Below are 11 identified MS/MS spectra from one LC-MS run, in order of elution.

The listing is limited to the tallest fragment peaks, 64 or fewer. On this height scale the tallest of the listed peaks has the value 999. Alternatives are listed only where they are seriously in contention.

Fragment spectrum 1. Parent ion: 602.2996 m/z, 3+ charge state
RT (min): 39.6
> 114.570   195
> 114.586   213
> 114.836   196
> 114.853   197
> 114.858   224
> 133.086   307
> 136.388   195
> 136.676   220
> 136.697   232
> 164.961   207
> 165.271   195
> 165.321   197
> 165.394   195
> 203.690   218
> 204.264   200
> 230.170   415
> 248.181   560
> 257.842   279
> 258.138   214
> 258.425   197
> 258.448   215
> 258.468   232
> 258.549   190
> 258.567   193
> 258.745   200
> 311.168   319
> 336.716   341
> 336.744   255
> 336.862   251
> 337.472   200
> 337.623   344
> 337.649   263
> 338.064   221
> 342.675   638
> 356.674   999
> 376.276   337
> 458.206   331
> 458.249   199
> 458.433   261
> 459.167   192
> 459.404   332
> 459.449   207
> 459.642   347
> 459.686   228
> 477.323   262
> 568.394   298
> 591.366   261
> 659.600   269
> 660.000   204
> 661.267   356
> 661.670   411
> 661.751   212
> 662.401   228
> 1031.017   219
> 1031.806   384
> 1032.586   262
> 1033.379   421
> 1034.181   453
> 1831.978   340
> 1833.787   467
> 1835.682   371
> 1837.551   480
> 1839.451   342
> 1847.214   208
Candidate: [TMT6plex]-QHGC[Carbamidomethyl]MANDANTK[TMT6plex]
Certainty: high
Competing matches: none
Calculated mass: 1803.8762 Da | Error: +0.4 ppm | Protein match: ADP-ribosylation factor GTPase-activating protein 2 (Arfgap2, Q99K28) | Position in protein: 94-105
What each peak is:
- y1 +K[TMT6plex], 376.276
- y2 +T, 477.323
- y3 +N, 591.366
- y4 +A, 662.401
- b4++, 356.674
- cleaved tag, 230.170

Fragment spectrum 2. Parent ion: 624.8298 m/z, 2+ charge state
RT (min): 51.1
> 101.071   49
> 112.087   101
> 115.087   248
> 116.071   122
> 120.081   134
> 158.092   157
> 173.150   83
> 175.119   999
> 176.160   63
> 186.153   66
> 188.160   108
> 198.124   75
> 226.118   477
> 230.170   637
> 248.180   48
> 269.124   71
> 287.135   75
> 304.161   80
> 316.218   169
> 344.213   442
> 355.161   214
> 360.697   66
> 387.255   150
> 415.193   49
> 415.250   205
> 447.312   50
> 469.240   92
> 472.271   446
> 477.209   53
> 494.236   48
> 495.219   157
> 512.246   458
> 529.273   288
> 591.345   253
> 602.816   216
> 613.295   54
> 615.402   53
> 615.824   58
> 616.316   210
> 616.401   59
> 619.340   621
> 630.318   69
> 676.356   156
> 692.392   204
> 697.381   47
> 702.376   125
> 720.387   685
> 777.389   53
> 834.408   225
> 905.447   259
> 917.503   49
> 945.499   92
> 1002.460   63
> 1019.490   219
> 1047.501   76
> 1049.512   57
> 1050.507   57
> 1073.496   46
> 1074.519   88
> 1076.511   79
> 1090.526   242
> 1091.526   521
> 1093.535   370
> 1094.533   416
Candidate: [TMT6plex]-NAGFTPQER
Certainty: very high
Competing matches: none
Calculated mass: 1247.6461 Da | Error: -0.9 ppm | Protein match: DNA repair nuclease/redox regulator APEX1 (Apex1, P28352) | Position in protein: 228-236
What each peak is:
- y1 +R, 175.119
- y2 +E, 304.161
- y4 +PQ, 529.273
- y5 +T, 630.318
- y6 +F, 777.389
- y7 +G, 834.408
- y8 +A, 905.447
- b1 +[TMT6plex]-N, 344.213
- b2 +A, 415.250
- b3 +G, 472.271
- b4 +F, 619.340
- b5 +T, 720.387
- b7 +PQ, 945.499
- y1-NH3, 158.092
- y2-NH3, 287.135
- y3-NH3, 415.193
- y4-NH3, 512.246
- y5-NH3, 613.295
- b5-H2O, 702.376
- a1, 316.218
- a2, 387.255
- a4, 591.345
- a5, 692.392
- a7, 917.503
- parent-H2O++, 615.824
- parent-NH3++, 616.316
- PQ-CO internal, 198.124
- PQ internal, 226.118
- PQE internal, 355.161
- imm Q, 101.071
- imm R-NH3, 112.087
- imm F, 120.081
- cleaved tag, 230.170

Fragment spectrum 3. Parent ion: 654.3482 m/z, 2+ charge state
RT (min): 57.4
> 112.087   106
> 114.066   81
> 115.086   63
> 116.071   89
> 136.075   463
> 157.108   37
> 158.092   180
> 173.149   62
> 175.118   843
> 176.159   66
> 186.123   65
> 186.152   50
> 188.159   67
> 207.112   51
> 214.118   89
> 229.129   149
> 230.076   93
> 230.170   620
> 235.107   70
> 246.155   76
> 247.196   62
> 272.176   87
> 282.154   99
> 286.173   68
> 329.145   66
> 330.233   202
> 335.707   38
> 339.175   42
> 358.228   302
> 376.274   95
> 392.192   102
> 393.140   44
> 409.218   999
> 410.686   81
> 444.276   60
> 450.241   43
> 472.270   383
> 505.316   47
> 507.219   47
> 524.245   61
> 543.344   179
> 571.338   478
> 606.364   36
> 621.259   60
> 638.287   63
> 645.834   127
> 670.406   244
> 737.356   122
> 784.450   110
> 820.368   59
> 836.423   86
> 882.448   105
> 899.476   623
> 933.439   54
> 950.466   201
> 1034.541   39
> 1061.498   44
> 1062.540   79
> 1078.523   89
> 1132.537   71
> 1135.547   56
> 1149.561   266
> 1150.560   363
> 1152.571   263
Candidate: [TMT6plex]-QNVVNDYAR
Certainty: very high
Competing matches: none
Calculated mass: 1306.6833 Da | Error: -1.1 ppm | Protein match: Lysosomal alpha-mannosidase (Man2b1, O09159) | Position in protein: 455-463
What each peak is:
- y1 +R, 175.118
- y2 +A, 246.155
- y3 +Y, 409.218
- y4 +D, 524.245
- y5 +N, 638.287
- y6 +V, 737.356
- y7 +V, 836.423
- y8 +N, 950.466
- b1 +[TMT6plex]-Q, 358.228
- b2 +N, 472.270
- b3 +V, 571.338
- b4 +V, 670.406
- b5 +N, 784.450
- b6 +D, 899.476
- b7 +Y, 1062.540
- y1-H2O, 157.108
- y1-NH3, 158.092
- y2-NH3, 229.129
- y3-NH3, 392.192
- y4-NH3, 507.219
- y5-NH3, 621.259
- y8-NH3, 933.439
- b6-NH3, 882.448
- a1, 330.233
- a2, 444.276
- a3, 543.344
- a7, 1034.541
- parent-NH3++, 645.834
- NV-CO internal, 186.123
- YA-CO internal, 207.112
- NV internal, 214.118
- ND internal, 230.076
- YA internal, 235.107
- VND internal, 329.145
- NDY internal, 393.140
- imm R-NH3, 112.087
- imm Y, 136.075
- cleaved tag, 230.170

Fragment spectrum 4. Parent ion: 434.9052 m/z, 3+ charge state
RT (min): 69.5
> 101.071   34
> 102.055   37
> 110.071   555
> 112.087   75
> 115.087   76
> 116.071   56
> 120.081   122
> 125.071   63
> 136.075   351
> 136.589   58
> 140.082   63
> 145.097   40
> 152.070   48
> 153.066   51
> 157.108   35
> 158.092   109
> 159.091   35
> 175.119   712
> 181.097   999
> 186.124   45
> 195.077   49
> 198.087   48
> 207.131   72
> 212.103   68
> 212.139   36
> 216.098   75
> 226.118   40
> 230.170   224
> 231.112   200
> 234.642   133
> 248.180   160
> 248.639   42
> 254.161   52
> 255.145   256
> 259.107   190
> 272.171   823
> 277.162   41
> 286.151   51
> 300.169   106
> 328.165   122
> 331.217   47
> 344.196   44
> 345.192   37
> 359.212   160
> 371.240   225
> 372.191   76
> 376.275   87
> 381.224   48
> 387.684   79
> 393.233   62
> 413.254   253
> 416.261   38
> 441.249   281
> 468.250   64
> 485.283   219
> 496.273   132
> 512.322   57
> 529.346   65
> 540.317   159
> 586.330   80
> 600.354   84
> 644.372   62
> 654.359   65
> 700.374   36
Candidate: [TMT6plex]-EHYDLLQR
Certainty: very high
Competing matches: none
Calculated mass: 1301.6931 Da | Error: +0.5 ppm | Protein match: Mitogen-activated protein kinase kinase kinase kinase 1 (Map4k1, P70218) | Position in protein: 15-22
What each peak is:
- y1 +R, 175.119
- y3 +LQ, 416.261
- y4 +L, 529.346
- y5 +D, 644.372
- b1 +[TMT6plex]-E, 359.212
- b2 +H, 496.273
- b2++, 248.639
- b4++ +YD, 387.684
- y1-H2O, 157.108
- y1-NH3, 158.092
- y2-NH3, 286.151
- y4-NH3, 512.322
- a1, 331.217
- imm Q, 101.071
- imm E, 102.055
- imm H, 110.071
- imm R-NH3, 112.087
- imm Y, 136.075
- cleaved tag, 230.170

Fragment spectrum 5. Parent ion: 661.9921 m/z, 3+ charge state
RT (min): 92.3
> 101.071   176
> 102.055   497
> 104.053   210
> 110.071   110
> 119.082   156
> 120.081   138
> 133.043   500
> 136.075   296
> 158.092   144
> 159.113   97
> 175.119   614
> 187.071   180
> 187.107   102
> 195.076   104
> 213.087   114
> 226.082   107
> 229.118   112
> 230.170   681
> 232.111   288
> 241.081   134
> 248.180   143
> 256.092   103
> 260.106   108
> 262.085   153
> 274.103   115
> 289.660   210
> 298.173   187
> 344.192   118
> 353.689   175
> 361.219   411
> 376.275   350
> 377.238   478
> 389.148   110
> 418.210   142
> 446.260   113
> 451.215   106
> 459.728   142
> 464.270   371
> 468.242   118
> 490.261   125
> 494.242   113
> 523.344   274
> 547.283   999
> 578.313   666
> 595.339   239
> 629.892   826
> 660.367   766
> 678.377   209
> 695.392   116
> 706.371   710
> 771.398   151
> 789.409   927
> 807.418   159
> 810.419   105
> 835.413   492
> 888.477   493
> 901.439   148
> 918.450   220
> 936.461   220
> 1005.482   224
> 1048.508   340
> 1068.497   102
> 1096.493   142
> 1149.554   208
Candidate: [TMT6plex]-FSNQETC[Carbamidomethyl]VEIGESVR
Certainty: very high
Competing matches: none
Calculated mass: 1982.9570 Da | Error: -1.3 ppm
What each peak is:
- y1 +R, 175.119
- y3 +SV, 361.219
- y4 +E, 490.261
- y5 +G, 547.283
- y6 +I, 660.367
- y7 +E, 789.409
- y8 +V, 888.477
- y9 +C[Carbamidomethyl], 1048.508
- y10 +T, 1149.554
- b1 +[TMT6plex]-F, 377.238
- b2 +S, 464.270
- b3 +N, 578.313
- b4 +Q, 706.371
- b5 +E, 835.413
- b6 +T, 936.461
- b7 +C[Carbamidomethyl], 1096.493
- y1-NH3, 158.092
- y3-NH3, 344.192
- y7-H2O, 771.398
- b2-H2O, 446.260
- b6-H2O, 918.450
- a4, 678.377
- a5, 807.418
- a7, 1068.497
- SV-CO internal, 159.113
- GE internal, 187.071
- SV internal, 187.107
- VE internal, 229.118
- C[Carbamidomethyl]V-CO internal, 232.111
- GES-H2O internal, 256.092
- C[Carbamidomethyl]V internal, 260.106
- TC[Carbamidomethyl] internal, 262.085
- GES internal, 274.103
- C[Carbamidomethyl]VE internal, 389.148
- imm Q, 101.071
- imm E, 102.055
- imm F, 120.081
- imm C(cam), 133.043
- cleaved tag, 230.170

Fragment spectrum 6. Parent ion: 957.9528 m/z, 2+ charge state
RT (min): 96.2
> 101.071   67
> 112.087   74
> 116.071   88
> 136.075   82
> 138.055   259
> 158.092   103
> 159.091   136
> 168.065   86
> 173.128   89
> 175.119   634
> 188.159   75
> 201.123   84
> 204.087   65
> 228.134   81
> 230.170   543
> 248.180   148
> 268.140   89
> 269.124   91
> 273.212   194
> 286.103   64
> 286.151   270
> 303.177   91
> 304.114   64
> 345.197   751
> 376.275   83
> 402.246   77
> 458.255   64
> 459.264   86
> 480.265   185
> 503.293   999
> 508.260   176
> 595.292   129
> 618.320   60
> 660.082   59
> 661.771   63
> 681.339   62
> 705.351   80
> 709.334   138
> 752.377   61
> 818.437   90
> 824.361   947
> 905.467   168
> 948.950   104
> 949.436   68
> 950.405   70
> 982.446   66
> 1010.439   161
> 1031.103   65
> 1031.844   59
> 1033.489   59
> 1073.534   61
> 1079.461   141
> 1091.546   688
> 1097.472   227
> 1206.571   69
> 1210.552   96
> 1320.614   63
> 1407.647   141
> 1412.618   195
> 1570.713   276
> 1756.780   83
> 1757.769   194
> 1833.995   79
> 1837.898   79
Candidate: [TMT6plex]-DYSNDWSLSDTVQR
Certainty: very high
Competing matches: none
Calculated mass: 1913.8958 Da | Error: -2.5 ppm | Protein match: Spermatogenesis-defective protein 39 homolog (Vipas39, Q8BGQ1) | Position in protein: 148-161
What each peak is:
- y1 +R, 175.119
- y2 +Q, 303.177
- y3 +V, 402.246
- y4 +T, 503.293
- y5 +D, 618.320
- y6 +S, 705.351
- y7 +L, 818.437
- y8 +S, 905.467
- y9 +W, 1091.546
- y10 +D, 1206.571
- y11 +N, 1320.614
- y12 +S, 1407.647
- y13 +Y, 1570.713
- b1 +[TMT6plex]-D, 345.197
- b2 +Y, 508.260
- b3 +S, 595.292
- b4 +N, 709.334
- b5 +D, 824.361
- b6 +W, 1010.439
- b7 +S, 1097.472
- b8 +L, 1210.552
- b10 +SD, 1412.618
- y1-NH3, 158.092
- y2-NH3, 286.151
- y9-H2O, 1073.534
- b7-H2O, 1079.461
- a2, 480.265
- a4, 681.339
- a6, 982.446
- parent-H2O++, 948.950
- parent-NH3++, 949.436
- SL-CO internal, 173.128
- SL internal, 201.123
- VQ internal, 228.134
- SDT-H2O internal, 286.103
- SDT internal, 304.114
- imm Q, 101.071
- imm R-NH3, 112.087
- imm Y, 136.075
- imm W, 159.091
- cleaved tag, 230.170

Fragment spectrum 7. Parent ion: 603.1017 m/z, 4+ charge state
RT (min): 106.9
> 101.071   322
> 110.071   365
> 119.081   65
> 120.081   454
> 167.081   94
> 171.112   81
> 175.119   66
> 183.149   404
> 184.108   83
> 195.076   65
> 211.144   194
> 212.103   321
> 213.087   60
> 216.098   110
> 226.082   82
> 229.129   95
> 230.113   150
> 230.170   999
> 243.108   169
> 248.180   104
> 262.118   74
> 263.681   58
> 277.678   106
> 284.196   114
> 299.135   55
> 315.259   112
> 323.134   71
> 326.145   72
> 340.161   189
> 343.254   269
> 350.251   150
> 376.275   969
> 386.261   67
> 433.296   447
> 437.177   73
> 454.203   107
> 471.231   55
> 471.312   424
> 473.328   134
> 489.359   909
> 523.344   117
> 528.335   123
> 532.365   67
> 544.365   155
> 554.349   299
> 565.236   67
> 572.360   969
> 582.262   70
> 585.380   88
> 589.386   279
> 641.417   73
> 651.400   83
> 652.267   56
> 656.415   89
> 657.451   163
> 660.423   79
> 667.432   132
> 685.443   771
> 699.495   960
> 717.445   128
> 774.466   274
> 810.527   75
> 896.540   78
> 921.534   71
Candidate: [TMT6plex]-IQTLPNQNQSQTQPLLK[TMT6plex]
Certainty: very high
Competing matches: none
Calculated mass: 2408.3793 Da | Error: -0.7 ppm | Protein match: Cell division cycle and apoptosis regulator protein 1 (Ccar1, Q8CH18) | Position in protein: 202-218
What each peak is:
- y1 +K[TMT6plex], 376.275
- y2 +L, 489.359
- y4 +PL, 699.495
- y4++, 350.251
- b1 +[TMT6plex]-I, 343.254
- b2 +Q, 471.312
- b3 +T, 572.360
- b4 +L, 685.443
- b6 +PN, 896.540
- y5-NH3, 810.527
- b3-H2O, 554.349
- b4-H2O, 667.432
- a1, 315.259
- a3, 544.365
- a4, 657.451
- LP-CO internal, 183.149
- PN-CO internal, 184.108
- LP internal, 211.144
- PN internal, 212.103
- QS internal, 216.098
- QT internal, 230.113
- NQ internal, 243.108
- PNQ internal, 340.161
- PNQN internal, 454.203
- PNQNQ internal, 582.262
- imm Q, 101.071
- cleaved tag, 230.170

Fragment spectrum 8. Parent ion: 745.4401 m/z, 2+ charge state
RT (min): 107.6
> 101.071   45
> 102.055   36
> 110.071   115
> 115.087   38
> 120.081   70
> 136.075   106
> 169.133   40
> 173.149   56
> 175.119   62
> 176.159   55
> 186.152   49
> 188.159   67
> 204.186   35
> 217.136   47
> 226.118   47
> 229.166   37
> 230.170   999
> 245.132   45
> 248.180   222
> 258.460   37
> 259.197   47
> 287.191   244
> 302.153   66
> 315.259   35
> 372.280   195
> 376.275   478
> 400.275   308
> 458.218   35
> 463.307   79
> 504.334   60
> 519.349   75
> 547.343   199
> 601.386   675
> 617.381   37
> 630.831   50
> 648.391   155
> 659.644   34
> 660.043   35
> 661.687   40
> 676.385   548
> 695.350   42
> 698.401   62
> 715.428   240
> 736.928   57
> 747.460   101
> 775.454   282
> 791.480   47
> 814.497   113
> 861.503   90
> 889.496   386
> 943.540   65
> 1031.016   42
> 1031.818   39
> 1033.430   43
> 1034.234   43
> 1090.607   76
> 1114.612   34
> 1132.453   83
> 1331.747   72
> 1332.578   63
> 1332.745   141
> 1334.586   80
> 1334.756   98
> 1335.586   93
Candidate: [TMT6plex]-GLFEVNPQK[TMT6plex]
Certainty: very high
Competing matches: none
Calculated mass: 1488.8706 Da | Error: -3.3 ppm | Protein match: Adipocyte plasma membrane-associated protein (Apmap, Q9D7N9) | Position in protein: 170-178
What each peak is:
- y1 +K[TMT6plex], 376.275
- y2 +Q, 504.334
- y3 +P, 601.386
- y4 +N, 715.428
- y5 +V, 814.497
- y6 +E, 943.540
- y7 +F, 1090.607
- b1 +[TMT6plex]-G, 287.191
- b2 +L, 400.275
- b3 +F, 547.343
- b4 +E, 676.385
- b5 +V, 775.454
- b6 +N, 889.496
- b8 +PQ, 1114.612
- y4-NH3, 698.401
- a1, 259.197
- a2, 372.280
- a3, 519.349
- a4, 648.391
- a5, 747.460
- a6, 861.503
- parent-NH3++, 736.928
- PQ internal, 226.118
- imm Q, 101.071
- imm E, 102.055
- imm F, 120.081
- cleaved tag, 230.170

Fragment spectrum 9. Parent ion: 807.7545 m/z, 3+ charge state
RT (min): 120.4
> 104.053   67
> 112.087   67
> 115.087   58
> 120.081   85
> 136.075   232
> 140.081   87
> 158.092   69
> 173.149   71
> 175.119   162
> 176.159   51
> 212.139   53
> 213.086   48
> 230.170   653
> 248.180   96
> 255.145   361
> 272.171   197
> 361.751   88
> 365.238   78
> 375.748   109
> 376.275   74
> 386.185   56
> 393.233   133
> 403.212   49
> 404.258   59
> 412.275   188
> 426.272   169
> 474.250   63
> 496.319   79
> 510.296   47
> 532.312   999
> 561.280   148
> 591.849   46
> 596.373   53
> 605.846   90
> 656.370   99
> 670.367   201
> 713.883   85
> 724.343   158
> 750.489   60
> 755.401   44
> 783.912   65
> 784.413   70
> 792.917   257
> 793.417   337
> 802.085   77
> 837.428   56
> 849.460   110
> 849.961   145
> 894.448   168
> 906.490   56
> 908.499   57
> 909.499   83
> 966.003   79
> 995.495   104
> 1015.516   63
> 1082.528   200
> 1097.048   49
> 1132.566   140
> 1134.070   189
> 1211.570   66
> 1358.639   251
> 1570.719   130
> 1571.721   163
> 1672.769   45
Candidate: [TMT6plex]-YK[TMT6plex]TPDFESTGLYSAMPR
Certainty: very high
Competing matches: none
Calculated mass: 2420.2452 Da | Error: -1.4 ppm | Protein match: Glycine amidinotransferase, mitochondrial (Gatm, Q9D964) | Position in protein: 153-169
What each peak is:
- y1 +R, 175.119
- y2 +P, 272.171
- y3 +M, 403.212
- y4 +A, 474.250
- y5 +S, 561.280
- y6 +Y, 724.343
- y7 +L, 837.428
- y8 +G, 894.448
- y9 +T, 995.495
- y10 +S, 1082.528
- y11 +E, 1211.570
- y12 +F, 1358.639
- y14 +PD, 1570.719
- b1 +[TMT6plex]-Y, 393.233
- b2 +K[TMT6plex], 750.489
- b2++, 375.748
- b3++ +T, 426.272
- b5++ +PD, 532.312
- b6++ +F, 605.846
- b7++ +E, 670.367
- b8++ +S, 713.883
- b10++ +TG, 792.917
- b11++ +L, 849.460
- y1-NH3, 158.092
- y2-NH3, 255.145
- y3-NH3, 386.185
- b9-H2O++, 755.401
- b10-H2O++, 783.912
- a1, 365.238
- parent-NH3+++, 802.085
- PD internal, 213.086
- imm M, 104.053
- imm R-NH3, 112.087
- imm F, 120.081
- imm Y, 136.075
- cleaved tag, 230.170
- b10-H2O++ 13C, 784.413
- b10++ 13C, 793.417
- b11++ 13C, 849.961
- y14 13C, 1571.721

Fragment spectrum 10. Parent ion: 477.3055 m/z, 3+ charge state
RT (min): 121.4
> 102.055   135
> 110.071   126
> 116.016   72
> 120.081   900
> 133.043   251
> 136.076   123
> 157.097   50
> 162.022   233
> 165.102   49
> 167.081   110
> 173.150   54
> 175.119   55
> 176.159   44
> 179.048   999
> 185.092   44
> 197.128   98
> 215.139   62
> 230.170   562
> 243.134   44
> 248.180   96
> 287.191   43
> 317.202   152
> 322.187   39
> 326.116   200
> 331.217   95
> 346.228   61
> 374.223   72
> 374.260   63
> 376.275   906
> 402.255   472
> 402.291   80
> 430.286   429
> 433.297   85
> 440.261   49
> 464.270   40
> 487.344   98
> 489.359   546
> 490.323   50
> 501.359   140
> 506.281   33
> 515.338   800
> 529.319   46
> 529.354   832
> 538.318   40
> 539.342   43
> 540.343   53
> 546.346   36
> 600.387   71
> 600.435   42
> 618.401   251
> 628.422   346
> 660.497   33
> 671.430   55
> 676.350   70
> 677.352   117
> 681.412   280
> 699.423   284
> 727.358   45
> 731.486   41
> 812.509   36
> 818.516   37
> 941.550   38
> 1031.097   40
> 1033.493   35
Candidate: [TMT6plex]-TALPSLELK[TMT6plex]
Certainty: very high
Competing matches: none
Calculated mass: 1428.8958 Da | Error: -0.8 ppm | Protein match: ATP synthase subunit s, mitochondrial (Dmac2l, Q9CRA7) | Position in protein: 188-196
What each peak is:
- y1 +K[TMT6plex], 376.275
- y2 +L, 489.359
- y3 +E, 618.401
- y4 +L, 731.486
- y5 +S, 818.516
- b1 +[TMT6plex]-T, 331.217
- b2 +A, 402.255
- b3 +L, 515.338
- b5 +PS, 699.423
- b6 +L, 812.509
- b7 +E, 941.550
- y3-H2O, 600.387
- b5-H2O, 681.412
- a2, 374.260
- a3, 487.344
- a5, 671.430
- imm E, 102.055
- cleaved tag, 230.170

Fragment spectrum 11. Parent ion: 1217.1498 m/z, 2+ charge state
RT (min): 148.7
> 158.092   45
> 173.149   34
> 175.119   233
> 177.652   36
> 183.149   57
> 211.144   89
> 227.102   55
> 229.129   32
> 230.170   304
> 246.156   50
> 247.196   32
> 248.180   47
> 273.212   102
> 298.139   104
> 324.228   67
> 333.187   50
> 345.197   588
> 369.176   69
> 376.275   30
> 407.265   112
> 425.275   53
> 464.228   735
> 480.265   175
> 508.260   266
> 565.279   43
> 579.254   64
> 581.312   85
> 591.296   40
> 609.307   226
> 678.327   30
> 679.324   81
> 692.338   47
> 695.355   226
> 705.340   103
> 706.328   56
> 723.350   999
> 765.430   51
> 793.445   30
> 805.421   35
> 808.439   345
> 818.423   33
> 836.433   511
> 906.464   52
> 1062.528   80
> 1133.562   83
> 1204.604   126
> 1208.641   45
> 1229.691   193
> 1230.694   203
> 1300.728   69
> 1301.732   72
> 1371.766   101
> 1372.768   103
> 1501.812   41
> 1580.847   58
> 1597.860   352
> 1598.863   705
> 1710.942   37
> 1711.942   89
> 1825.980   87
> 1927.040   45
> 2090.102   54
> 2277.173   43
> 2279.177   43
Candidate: [TMT6plex]-DYTNLPEAAPLLTILDMSAR
Certainty: very high
Competing matches: none
Calculated mass: 2432.2824 Da | Error: +1.1 ppm | Protein match: Nucleoredoxin (Nxn, P97346) | Position in protein: 384-403
What each peak is:
- y1 +R, 175.119
- y2 +A, 246.156
- y3 +S, 333.187
- y4 +M, 464.228
- y5 +D, 579.254
- y6 +L, 692.338
- y7 +I, 805.421
- y8 +T, 906.464
- y11 +PLL, 1229.691
- y12 +A, 1300.728
- y13 +A, 1371.766
- y15 +PE, 1597.860
- y16 +L, 1710.942
- b1 +[TMT6plex]-D, 345.197
- b2 +Y, 508.260
- b3 +T, 609.307
- b4 +N, 723.350
- b5 +L, 836.433
- b7 +PE, 1062.528
- b8 +A, 1133.562
- b9 +A, 1204.604
- y1-NH3, 158.092
- y2-NH3, 229.129
- b3-H2O, 591.296
- b4-H2O, 705.340
- b4-NH3, 706.328
- b5-H2O, 818.423
- a2, 480.265
- a3, 581.312
- a4, 695.355
- a5, 808.439
- parent-NH3++, 1208.641
- LP-CO internal, 183.149
- LP internal, 211.144
- PE internal, 227.102
- PEA internal, 298.139
- PLL internal, 324.228
- PEAA internal, 369.176
- PLLT internal, 425.275
- cleaved tag, 230.170
- y11 13C, 1230.694
- y12 13C, 1301.732
- y13 13C, 1372.768

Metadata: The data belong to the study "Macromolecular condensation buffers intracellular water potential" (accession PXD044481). This one is from Mus musculus. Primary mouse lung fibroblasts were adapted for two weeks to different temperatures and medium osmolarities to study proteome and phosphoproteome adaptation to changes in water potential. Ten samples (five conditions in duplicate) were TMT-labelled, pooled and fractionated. Experimental condition: material: primary lung fibroblasts; tmt channels: control, hypoosmotic, hyperosmotic, low temperature, high temperature (duplicates) mixed in one run. The digesting enzyme was trypsin. Mass spectrometer Q Exactive, fragmentation HCD.